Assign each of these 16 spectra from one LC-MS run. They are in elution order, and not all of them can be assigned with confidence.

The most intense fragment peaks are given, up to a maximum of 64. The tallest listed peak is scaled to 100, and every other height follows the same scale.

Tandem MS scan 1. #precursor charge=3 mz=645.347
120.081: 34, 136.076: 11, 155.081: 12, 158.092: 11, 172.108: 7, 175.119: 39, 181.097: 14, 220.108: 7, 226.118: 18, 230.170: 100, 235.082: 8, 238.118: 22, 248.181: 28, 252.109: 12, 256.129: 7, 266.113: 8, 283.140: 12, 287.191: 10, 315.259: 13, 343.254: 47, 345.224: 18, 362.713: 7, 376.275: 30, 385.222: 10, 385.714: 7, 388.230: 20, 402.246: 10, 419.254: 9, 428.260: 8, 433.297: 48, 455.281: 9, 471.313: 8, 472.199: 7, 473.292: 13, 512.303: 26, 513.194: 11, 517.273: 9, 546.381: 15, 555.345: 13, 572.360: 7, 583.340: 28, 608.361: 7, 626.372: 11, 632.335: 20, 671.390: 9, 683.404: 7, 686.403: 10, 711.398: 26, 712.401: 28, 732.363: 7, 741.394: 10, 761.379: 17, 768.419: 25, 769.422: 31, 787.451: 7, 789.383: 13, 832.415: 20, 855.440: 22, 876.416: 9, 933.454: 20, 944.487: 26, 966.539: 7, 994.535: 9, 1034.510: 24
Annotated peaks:
175.119 y1
402.246 y3
632.335 y5
761.379 y6
832.415 y7
933.454 y8
1034.510 y9
473.292 b2
572.360 b3
686.403 b4
787.451 b5
158.092 y1-NH3
385.222 y3-NH3
455.281 b2-H2O
385.714 b5-NH3++
230.170 tag ion
Proposed peptide: (+229.16)-KDVNTLTTAETENLR
Est. probability: 55%
Alternative assignments: K(+229.16)DVNTLTTAETENLR [35%]

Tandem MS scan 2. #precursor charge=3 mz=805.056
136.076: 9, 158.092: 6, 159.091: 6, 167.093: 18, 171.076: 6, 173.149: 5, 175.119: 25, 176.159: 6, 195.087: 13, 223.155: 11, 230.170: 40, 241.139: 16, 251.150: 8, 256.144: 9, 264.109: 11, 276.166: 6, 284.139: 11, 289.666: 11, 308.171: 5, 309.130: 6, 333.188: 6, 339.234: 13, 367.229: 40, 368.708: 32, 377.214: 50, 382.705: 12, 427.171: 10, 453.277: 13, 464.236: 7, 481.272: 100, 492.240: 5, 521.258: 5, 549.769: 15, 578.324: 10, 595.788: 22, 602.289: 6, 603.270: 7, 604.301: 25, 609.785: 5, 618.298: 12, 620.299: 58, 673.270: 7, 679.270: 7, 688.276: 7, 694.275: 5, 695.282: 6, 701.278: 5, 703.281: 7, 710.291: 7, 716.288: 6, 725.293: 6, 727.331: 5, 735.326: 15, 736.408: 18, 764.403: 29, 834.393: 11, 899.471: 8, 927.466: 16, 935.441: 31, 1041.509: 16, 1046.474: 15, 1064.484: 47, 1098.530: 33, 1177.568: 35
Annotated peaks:
175.119 y1
276.166 y2
377.214 y3
492.240 y4
620.299 y5
735.326 y6
834.393 y7
935.441 y8
1064.484 y9
1177.568 y10
367.229 b1
481.272 b2
241.139 b2++
578.324 b3
289.666 b3++
764.403 b4
382.705 b4++
927.466 b5
464.236 b5++
1041.509 b6
521.258 b6++
1098.530 b7
549.769 b7++
618.298 b8++
158.092 y1-NH3
602.289 y5-H2O
603.270 y5-NH3
1046.474 y9-H2O
609.785 b8-NH3++
339.234 a1
453.277 a2
736.408 a4
899.471 a5
167.093 internal-GH-CO
195.087 internal-GH
223.155 internal-HI-CO
251.150 internal-HI
256.144 internal-PW-CO
284.139 internal-PW
308.171 internal-GHI
309.130 internal-NGH
136.076 immonium Y
159.091 immonium W
230.170 tag ion
Proposed peptide: (+229.16)-HNPWYNGHIETVDQDTTR selected as M+1
Est. probability: 99%
Alternative assignments: none found
Explained intensity: 81%
Bonds covered: 17 of 17

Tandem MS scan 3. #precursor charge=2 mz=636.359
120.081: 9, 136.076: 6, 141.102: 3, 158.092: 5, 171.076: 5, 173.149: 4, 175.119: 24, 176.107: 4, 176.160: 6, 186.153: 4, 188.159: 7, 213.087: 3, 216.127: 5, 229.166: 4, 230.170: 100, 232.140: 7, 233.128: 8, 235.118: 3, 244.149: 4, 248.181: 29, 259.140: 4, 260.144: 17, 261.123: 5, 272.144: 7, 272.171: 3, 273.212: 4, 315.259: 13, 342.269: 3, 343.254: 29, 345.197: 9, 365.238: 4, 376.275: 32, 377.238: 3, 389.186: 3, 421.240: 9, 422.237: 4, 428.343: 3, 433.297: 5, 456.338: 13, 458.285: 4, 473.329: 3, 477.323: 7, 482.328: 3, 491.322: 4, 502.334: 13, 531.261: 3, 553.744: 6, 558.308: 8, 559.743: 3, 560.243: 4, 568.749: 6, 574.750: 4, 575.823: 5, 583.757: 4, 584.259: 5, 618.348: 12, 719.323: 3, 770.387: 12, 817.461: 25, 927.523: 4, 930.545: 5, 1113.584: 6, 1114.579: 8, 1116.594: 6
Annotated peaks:
175.119 y1
502.334 y4
927.523 y8
345.197 b1
558.308 b3
770.387 b5
158.092 y1-NH3
259.140 y2-NH3
230.170 tag ion
Proposed peptide: (+229.16)-DVNPDIITR
Est. probability: 50%
Alternative assignments: none found

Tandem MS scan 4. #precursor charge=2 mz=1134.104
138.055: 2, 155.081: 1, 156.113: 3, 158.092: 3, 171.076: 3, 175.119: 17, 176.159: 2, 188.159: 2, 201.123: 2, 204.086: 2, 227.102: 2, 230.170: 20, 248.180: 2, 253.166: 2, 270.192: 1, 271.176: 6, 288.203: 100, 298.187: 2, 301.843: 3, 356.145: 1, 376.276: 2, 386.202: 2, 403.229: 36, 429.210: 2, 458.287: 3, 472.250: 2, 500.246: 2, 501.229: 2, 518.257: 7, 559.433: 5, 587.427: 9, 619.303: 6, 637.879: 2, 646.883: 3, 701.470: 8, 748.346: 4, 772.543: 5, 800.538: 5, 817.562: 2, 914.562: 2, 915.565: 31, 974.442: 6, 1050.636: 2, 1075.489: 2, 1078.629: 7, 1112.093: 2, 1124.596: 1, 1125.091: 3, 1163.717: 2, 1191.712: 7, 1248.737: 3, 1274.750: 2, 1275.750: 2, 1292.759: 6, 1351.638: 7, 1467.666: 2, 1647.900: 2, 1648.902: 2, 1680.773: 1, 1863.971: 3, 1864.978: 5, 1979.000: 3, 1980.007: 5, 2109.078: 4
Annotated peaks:
175.119 y1
288.203 y2
403.229 y3
518.257 y4
619.303 y5
748.346 y6
974.442 y8
1075.489 y9
1351.638 y11
587.427 b1
701.470 b2
800.538 b3
915.565 b4
1078.629 b5
1191.712 b6
1292.759 b7
646.883 b7++
1647.900 b10
1863.971 b12
1979.000 b13
158.092 y1-NH3
270.192 y2-H2O
271.176 y2-NH3
386.202 y3-NH3
500.246 y4-H2O
501.229 y4-NH3
1274.750 b7-H2O
637.879 b7-H2O++
559.433 a1
772.543 a3
1050.636 a5
1163.717 a6
1124.596 parent-H2O++
1125.091 parent-NH3++
227.102 internal-PE
356.145 internal-PEE
230.170 tag ion
1275.750 b7-H2O isotope
1648.902 b10 isotope
1864.978 b12 isotope
1980.007 b13 isotope
Proposed peptide: (+229.16)-K(+229.16)NVDYLTPEETN(+0.98)DLR selected as M+1
Est. probability: 90%
Alternative assignments: none found
Explained intensity: 88%
Bonds covered: 13 of 14

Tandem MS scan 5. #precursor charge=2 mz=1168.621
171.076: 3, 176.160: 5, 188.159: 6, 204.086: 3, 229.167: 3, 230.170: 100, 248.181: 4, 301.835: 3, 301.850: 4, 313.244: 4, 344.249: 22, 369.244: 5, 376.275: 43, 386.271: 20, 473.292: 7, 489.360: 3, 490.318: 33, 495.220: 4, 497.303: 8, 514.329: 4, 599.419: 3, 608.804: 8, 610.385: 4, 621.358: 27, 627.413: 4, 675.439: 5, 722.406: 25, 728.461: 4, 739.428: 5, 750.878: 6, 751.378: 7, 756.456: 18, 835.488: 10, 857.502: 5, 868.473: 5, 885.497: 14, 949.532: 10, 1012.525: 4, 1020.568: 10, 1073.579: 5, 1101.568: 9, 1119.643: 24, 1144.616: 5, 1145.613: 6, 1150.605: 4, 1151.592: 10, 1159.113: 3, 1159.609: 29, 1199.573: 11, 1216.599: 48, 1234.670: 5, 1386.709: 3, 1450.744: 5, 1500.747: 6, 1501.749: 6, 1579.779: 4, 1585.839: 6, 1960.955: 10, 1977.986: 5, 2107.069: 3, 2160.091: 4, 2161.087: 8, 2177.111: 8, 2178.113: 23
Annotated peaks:
376.275 y1
490.318 y2
621.358 y3
722.406 y4
835.488 y5
949.532 y6
1020.568 y7
1119.643 y8
1234.670 y9
1450.744 y11
1579.779 y12
386.271 b1
514.329 b2
627.413 b3
756.456 b4
885.497 b5
1101.568 b7
1216.599 b8
608.804 b8++
1386.709 b10
1500.747 b11
750.878 b11++
473.292 y2-NH3
497.303 b2-NH3
610.385 b3-NH3
739.428 b4-NH3
868.473 b5-NH3
1199.573 b8-NH3
599.419 a3
728.461 a4
857.502 a5
1073.579 a7
1159.113 parent-H2O++
1159.609 parent-NH3++
230.170 tag ion
751.378 b11++ isotope
1501.749 b11 isotope
Proposed peptide: (+229.16)-RQIEESEDVANLTMNK(+229.16) selected as M+1
Est. probability: 99%
Alternative assignments: none found
Explained intensity: 76%
Bonds covered: 14 of 15

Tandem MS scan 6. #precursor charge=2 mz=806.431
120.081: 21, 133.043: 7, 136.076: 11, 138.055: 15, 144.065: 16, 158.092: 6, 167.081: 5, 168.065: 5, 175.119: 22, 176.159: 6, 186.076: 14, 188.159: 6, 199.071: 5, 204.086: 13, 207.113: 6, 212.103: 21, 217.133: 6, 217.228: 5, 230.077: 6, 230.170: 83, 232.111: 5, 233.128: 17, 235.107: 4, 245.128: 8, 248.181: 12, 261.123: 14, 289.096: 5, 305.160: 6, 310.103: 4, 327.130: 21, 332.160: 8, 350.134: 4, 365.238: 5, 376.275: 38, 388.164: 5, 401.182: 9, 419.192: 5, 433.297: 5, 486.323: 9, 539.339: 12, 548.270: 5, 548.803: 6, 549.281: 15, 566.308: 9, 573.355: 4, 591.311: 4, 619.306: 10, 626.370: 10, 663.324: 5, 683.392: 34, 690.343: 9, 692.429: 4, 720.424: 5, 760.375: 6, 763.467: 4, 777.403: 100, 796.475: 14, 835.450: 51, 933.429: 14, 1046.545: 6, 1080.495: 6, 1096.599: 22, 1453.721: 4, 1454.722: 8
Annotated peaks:
175.119 y1
566.308 y4
777.403 y6
486.323 b2
573.355 b3
720.424 b4
835.450 b5
1046.545 b7
158.092 y1-NH3
305.160 y2-NH3
549.281 y4-NH3
663.324 y5-NH3
760.375 y6-NH3
692.429 a4
327.130 internal-DPN
350.134 internal-SFD
120.081 immonium F
230.170 tag ion
Proposed peptide: K(+229.16)QSFDPNPFFR
Est. probability: 45%
Alternative assignments: (+229.16)-KQSFDPNPFFR [30%]

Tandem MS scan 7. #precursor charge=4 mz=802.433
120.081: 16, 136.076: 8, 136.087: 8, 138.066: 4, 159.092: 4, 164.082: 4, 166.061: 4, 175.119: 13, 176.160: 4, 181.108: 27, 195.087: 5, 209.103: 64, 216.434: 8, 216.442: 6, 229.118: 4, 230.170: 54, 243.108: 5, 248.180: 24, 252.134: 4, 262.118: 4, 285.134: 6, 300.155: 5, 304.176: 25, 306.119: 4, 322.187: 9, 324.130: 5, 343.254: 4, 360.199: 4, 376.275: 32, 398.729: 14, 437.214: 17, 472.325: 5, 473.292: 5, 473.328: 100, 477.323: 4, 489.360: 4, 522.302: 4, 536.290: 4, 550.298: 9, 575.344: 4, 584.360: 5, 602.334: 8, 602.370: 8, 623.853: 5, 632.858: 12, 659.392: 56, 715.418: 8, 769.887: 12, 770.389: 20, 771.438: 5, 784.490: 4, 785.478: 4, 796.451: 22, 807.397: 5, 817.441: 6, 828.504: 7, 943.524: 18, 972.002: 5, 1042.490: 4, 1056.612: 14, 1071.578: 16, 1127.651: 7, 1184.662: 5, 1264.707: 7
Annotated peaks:
376.275 y1
473.328 y2
602.370 y3
659.392 y4
796.451 y5
398.729 y5++
943.524 y6
1071.578 y8
536.290 y8++
1184.662 y9
972.002 y17++
209.103 b2
322.187 b3
437.214 b4
550.298 b5
575.344 b8++
1264.707 b9
632.858 b9++
817.441 b14++
584.360 y3-H2O
304.176 b3-H2O
623.853 b9-H2O++
181.108 a2
522.302 a5
195.087 internal-HG
229.118 internal-LD
243.108 internal-NQ
262.118 internal-FN
285.134 internal-FH
300.155 internal-ALD
306.119 internal-HGE-H2O
324.130 internal-HGE
473.292 internal-K(+229.16)D
602.334 internal-EK(+229.16)D
715.418 internal-LEK(+229.16)D
120.081 immonium F
230.170 tag ion
Proposed peptide: HALDLLEK(+229.16)DPSAGGFNQLGAFHGEPK(+229.16)
Est. probability: 99%
Alternative assignments: none found
Explained intensity: 76%
Bonds covered: 15 of 25

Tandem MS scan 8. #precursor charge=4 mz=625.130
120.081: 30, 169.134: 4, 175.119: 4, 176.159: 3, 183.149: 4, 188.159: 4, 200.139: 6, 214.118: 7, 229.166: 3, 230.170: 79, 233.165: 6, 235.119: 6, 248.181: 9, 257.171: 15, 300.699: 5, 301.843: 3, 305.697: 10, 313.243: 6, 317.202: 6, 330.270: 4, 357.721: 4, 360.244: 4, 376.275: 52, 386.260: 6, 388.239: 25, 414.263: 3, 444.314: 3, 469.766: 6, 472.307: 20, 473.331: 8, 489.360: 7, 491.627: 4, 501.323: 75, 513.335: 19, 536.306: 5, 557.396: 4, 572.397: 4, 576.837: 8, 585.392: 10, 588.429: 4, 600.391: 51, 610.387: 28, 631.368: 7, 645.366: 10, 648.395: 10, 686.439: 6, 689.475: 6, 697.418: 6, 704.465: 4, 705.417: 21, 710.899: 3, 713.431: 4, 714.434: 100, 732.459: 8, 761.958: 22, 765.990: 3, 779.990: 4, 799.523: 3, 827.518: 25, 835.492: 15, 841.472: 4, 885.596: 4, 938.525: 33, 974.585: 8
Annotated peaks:
376.275 y1
513.335 y2
257.171 y2++
610.387 y3
305.697 y3++
697.418 y4
841.472 y6
938.525 y7
469.766 y7++
648.395 y8++
705.417 y9++
761.958 y10++
835.492 y11++
317.202 b1
388.239 b2
501.323 b3
600.391 b4
714.434 b5
827.518 b6
974.585 b7
779.990 b10++
360.244 a2
473.331 a3
572.397 a4
686.439 a5
799.523 a6
214.118 internal-VN
235.119 internal-PH
444.314 internal-NK(+229.16)-CO
472.307 internal-NK(+229.16)
585.392 internal-INK(+229.16)
732.459 internal-FINK(+229.16)
120.081 immonium F
230.170 tag ion
Proposed peptide: (+229.16)-SALVNIFINK(+229.16)PGSSPHK(+229.16) selected as M+1
Est. probability: 99%
Alternative assignments: none found
Explained intensity: 83%
Bonds covered: 15 of 16

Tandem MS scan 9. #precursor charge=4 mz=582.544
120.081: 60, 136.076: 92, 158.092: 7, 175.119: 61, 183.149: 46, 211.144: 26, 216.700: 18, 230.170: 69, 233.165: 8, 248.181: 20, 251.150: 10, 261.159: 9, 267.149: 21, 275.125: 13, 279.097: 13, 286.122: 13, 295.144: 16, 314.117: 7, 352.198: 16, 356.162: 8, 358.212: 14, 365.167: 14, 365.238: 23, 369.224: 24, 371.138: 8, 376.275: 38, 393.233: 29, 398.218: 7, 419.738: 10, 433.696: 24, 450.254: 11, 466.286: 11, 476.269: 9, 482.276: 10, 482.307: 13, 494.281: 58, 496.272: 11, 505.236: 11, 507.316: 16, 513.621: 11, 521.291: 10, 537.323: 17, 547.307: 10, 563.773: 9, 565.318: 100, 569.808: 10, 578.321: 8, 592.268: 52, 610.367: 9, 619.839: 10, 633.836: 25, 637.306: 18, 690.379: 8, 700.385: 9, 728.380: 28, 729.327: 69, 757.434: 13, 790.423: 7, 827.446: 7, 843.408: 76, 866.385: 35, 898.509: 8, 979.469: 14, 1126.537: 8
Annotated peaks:
175.119 y1
505.236 y4
592.268 y5
729.327 y6
365.167 y6++
866.385 y7
433.696 y7++
979.469 y8
1126.537 y9
563.773 y9++
637.306 y10++
393.233 b1
494.281 b2
565.318 b3
728.380 b4
843.408 b5
158.092 y1-NH3
356.162 y6-H2O++
476.269 b2-H2O
547.307 b3-H2O
365.238 a1
466.286 a2
537.323 a3
700.385 a4
183.149 internal-PI-CO
211.144 internal-PI
233.165 internal-IF-CO
251.150 internal-LH
261.159 internal-IF
267.149 internal-FF-CO
275.125 internal-HH
279.097 internal-YD
295.144 internal-FF
358.212 internal-PIF
398.218 internal-FLH
120.081 immonium F
136.076 immonium Y
230.170 tag ion
Proposed peptide: (+229.16)-YTAYDPIFFLHHSNTDR selected as M+1
Est. probability: 99%
Alternative assignments: none found
Explained intensity: 76%
Bonds covered: 13 of 16

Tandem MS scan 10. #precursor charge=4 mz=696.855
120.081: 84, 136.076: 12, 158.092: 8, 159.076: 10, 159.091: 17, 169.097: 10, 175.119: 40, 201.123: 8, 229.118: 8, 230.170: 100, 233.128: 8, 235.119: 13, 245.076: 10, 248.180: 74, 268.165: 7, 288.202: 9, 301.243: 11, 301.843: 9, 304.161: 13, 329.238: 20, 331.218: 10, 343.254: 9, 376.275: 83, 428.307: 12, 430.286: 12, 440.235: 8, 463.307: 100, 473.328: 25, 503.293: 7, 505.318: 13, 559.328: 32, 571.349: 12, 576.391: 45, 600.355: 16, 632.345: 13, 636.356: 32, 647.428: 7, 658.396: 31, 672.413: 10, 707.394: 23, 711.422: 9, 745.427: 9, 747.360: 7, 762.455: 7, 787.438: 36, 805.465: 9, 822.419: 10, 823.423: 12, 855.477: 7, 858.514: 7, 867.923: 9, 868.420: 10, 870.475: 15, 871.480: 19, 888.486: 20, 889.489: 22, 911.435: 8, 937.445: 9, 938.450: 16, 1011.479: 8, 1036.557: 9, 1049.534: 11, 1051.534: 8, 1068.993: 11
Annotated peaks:
376.275 y1
463.307 y2
576.391 y3
647.428 y4
762.455 y5
329.238 b1
428.307 b2
658.396 b4
805.465 b5
1049.534 b7
867.923 b13++
911.435 b14++
1011.479 b16++
1068.993 b17++
745.427 y5-NH3
938.450 b15-NH3++
301.243 a1
120.081 immonium F
230.170 tag ion
868.420 b13++ isotope
Proposed peptide: (+229.16)-VVTEFEDAEERAESAEN(+0.98)ALSK(+229.16) selected as M+1
Est. probability: 90%
Alternative assignments: none found
Explained intensity: 47%
Bonds covered: 12 of 20

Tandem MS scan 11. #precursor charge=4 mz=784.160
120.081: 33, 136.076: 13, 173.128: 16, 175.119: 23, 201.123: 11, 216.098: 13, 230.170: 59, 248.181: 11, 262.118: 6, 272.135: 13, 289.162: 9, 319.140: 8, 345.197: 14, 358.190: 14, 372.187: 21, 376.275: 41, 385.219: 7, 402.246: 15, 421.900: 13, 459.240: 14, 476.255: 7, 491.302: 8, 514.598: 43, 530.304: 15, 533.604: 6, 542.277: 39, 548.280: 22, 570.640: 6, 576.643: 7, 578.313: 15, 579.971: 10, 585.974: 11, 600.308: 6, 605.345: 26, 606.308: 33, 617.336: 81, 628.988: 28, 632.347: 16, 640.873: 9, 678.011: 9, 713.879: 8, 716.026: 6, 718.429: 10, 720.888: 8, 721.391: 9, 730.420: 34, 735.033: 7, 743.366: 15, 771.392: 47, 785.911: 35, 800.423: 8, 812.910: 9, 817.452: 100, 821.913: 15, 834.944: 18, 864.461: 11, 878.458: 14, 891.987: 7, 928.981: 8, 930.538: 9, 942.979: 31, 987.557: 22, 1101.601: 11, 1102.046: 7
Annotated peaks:
175.119 y1
289.162 y2
402.246 y3
530.304 y4
617.336 y5
730.420 y6
817.452 y7
930.538 y8
987.557 y9
1101.601 y10
345.197 b1
459.240 b2
606.308 b3
743.366 b4
372.187 b4++
632.347 b6++
421.900 b6+++
713.879 b7++
476.255 b7+++
771.392 b8++
514.598 b8+++
821.913 b9++
548.280 b9+++
878.458 b10++
585.974 b10+++
942.979 b11++
628.988 b11+++
678.011 b12+++
716.026 b13+++
1102.046 b14++
735.033 b14+++
272.135 y2-NH3
385.219 y3-NH3
600.308 y5-NH3
800.423 y7-NH3
812.910 b9-H2O++
578.313 a3
173.128 internal-LS-CO
201.123 internal-LS
216.098 internal-SQ
262.118 internal-NF
319.140 internal-FNG
120.081 immonium F
136.076 immonium Y
230.170 tag ion
Proposed peptide: (+229.16)-DNFHYK(+229.16)YDTLEFNGLSISQLNR selected as M+1
Est. probability: 99%
Alternative assignments: none found
Explained intensity: 76%
Bonds covered: 20 of 21

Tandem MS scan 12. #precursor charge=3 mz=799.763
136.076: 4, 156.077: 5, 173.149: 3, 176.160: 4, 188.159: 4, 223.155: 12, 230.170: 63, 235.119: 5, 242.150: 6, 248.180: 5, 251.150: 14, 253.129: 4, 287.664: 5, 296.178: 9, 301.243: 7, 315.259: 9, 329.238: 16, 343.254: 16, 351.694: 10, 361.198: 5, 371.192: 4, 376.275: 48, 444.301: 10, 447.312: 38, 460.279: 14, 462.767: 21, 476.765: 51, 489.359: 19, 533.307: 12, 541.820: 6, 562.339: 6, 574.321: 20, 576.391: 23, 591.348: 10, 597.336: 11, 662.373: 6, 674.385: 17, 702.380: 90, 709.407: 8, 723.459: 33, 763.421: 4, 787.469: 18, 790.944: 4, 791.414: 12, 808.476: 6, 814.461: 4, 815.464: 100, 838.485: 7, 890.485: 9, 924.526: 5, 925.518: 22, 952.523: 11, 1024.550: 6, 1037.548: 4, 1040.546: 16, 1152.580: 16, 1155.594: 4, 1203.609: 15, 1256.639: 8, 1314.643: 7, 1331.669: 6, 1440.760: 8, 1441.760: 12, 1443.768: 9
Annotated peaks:
376.275 y1
489.359 y2
576.391 y3
723.459 y4
838.485 y5
925.518 y6
1040.546 y7
1203.609 y8
1331.669 y9
791.414 y11++
329.238 b1
460.279 b2
574.321 b3
702.380 b4
815.464 b5
952.523 b6
476.765 b6++
533.307 b7++
597.336 b8++
1314.643 y9-NH3
301.243 a1
674.385 a4
787.469 a5
924.526 a6
223.155 internal-LH-CO
242.150 internal-QL
251.150 internal-LH
136.076 immonium Y
230.170 tag ion
Proposed peptide: (+229.16)-VMNQLHLQYDSDFSLK(+229.16) selected as M+1
Est. probability: 99%
Alternative assignments: none found
Explained intensity: 70%
Bonds covered: 15 of 15

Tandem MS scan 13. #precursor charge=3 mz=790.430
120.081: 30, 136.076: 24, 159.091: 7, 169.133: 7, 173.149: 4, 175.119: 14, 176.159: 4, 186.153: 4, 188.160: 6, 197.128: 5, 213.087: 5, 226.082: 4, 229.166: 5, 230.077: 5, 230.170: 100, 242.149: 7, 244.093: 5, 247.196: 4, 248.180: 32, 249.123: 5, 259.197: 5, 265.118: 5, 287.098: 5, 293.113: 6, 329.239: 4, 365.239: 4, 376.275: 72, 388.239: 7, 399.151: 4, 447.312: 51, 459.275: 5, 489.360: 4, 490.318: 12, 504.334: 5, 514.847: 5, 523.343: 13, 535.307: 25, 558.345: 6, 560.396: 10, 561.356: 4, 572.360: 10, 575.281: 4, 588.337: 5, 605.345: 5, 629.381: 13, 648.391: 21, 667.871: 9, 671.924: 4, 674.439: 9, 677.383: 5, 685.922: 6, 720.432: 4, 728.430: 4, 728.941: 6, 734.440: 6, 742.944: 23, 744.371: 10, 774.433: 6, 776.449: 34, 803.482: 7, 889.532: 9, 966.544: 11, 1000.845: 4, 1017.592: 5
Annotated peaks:
376.275 y1
447.312 y2
560.396 y3
674.439 y4
803.482 y5
966.544 y6
388.239 b2
535.307 b3
648.391 b4
776.449 b5
889.532 b6
1017.592 b7
242.149 internal-LQ
244.093 internal-QN(+0.98)
265.118 internal-YE-CO
293.113 internal-YE
120.081 immonium F
136.076 immonium Y
230.170 tag ion
Proposed peptide: (+229.16)-SAFLQLQN(+0.98)DGVYENIAK(+229.16)
Est. probability: 85%
Alternative assignments: none found
Explained intensity: 58%
Bonds covered: 12 of 16

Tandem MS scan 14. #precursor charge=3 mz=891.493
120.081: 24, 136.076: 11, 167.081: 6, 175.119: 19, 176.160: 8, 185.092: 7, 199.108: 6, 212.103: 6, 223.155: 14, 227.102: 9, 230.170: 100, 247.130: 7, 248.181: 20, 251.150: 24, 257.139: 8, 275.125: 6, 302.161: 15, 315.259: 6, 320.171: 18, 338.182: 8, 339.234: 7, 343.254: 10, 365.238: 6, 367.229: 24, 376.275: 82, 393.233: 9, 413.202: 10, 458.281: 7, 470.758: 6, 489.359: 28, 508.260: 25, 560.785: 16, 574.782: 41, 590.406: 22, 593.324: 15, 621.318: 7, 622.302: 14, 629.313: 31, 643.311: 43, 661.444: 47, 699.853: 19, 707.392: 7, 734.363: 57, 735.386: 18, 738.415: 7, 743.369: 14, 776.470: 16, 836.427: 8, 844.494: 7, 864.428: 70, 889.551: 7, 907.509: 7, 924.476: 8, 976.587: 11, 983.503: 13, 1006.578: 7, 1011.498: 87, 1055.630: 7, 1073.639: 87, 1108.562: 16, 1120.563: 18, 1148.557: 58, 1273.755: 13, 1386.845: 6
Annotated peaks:
376.275 y1
489.359 y2
590.406 y3
661.444 y4
776.470 y5
889.551 y6
976.587 y7
1073.639 y8
1273.755 y10
1386.845 y11
393.233 b1
508.260 b2
622.302 b3
735.386 b4
864.428 b5
1011.498 b6
1148.557 b7
574.782 b7++
643.311 b8++
699.853 b9++
743.369 b10++
1055.630 y8-H2O
734.363 b10-H2O++
365.238 a1
707.392 a4
983.503 a6
1120.563 a7
167.081 internal-PS-H2O
185.092 internal-PS
223.155 internal-HL-CO
247.130 internal-HH-CO
251.150 internal-HL
275.125 internal-HH
320.171 internal-HLS-H2O
338.182 internal-HLS
413.202 internal-PSLD
120.081 immonium F
136.076 immonium Y
230.170 tag ion
Proposed peptide: (+229.16)-YDNLEFHHLSIPSLDATLK(+229.16) selected as M+1
Est. probability: 99%
Alternative assignments: none found
Explained intensity: 79%
Bonds covered: 18 of 18

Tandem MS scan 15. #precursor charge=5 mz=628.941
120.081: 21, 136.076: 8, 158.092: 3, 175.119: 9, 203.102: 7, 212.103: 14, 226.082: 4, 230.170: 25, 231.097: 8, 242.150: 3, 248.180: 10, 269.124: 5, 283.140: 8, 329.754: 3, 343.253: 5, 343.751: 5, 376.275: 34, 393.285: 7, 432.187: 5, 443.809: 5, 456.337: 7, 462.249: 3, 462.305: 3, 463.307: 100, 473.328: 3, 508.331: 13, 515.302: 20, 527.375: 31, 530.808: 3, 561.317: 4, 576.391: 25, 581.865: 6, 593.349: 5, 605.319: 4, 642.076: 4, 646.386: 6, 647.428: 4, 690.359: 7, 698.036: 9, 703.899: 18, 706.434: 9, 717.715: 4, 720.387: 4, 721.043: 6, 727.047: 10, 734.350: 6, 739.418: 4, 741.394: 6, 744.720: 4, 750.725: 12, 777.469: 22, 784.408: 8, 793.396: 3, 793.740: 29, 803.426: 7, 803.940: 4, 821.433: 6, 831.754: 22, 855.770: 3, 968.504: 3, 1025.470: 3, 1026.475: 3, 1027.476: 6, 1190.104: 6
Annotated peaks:
376.275 y1
463.307 y2
576.391 y3
647.428 y4
343.751 b2++
393.285 b3++
443.809 b4++
508.331 b5++
581.865 b6++
646.386 b7++
703.899 b8++
739.418 b9++
803.940 b10++
698.036 b14+++
727.047 b15+++
750.725 b16+++
1190.104 b17++
793.740 b17+++
831.754 b18+++
203.102 internal-TE-CO
231.097 internal-TE
120.081 immonium F
230.170 tag ion
Proposed peptide: (+229.16)-K(+229.16)VVTEFEDAEERAESAENALSK(+229.16) selected as M+1
Est. probability: 98%
Alternative assignments: none found
Explained intensity: 58%
Bonds covered: 17 of 21

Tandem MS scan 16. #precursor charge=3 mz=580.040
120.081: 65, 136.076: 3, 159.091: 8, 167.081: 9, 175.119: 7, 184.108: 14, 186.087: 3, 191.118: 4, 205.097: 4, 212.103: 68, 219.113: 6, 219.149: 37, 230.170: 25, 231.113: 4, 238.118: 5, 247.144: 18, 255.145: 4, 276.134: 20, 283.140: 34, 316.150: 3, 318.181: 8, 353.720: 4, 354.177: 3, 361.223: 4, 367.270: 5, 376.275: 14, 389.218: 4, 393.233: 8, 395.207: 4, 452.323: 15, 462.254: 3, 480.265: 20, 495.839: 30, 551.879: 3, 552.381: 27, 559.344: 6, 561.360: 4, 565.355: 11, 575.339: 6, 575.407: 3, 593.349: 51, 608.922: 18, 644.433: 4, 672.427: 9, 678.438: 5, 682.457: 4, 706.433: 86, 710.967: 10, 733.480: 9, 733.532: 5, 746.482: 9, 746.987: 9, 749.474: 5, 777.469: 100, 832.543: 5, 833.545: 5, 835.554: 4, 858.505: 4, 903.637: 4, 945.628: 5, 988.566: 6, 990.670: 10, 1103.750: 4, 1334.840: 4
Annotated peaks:
376.275 y1
733.532 y2
367.270 y2++
903.637 y4
452.323 y4++
990.670 y5
495.839 y5++
1103.750 y6
552.381 y6++
608.922 y7++
682.457 y8++
710.967 y9++
746.482 y10++
247.144 b2
318.181 b3
219.149 a2
276.134 internal-FAG
389.218 internal-AGFL
120.081 immonium F
230.170 tag ion
746.987 y10++ isotope
Proposed peptide: VFAGFLLSGIK(+229.16)K(+229.16)
Est. probability: 99%
Alternative assignments: none found
Explained intensity: 38%
Bonds covered: 9 of 11

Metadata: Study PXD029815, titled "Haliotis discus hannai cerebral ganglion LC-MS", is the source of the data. Taxonomy: Haliotis discus hannai. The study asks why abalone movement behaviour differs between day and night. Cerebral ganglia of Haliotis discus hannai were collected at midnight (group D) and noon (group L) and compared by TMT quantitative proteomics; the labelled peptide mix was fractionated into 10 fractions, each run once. Sample conditions: run type: fraction series; material: cerebral ganglion; time of day: 00:00 (group D) and 12:00 (group L) mixed in TMT set. The digesting enzyme was trypsin. Peptides were fragmented with HCD and the spectra were recorded on LTQ FT.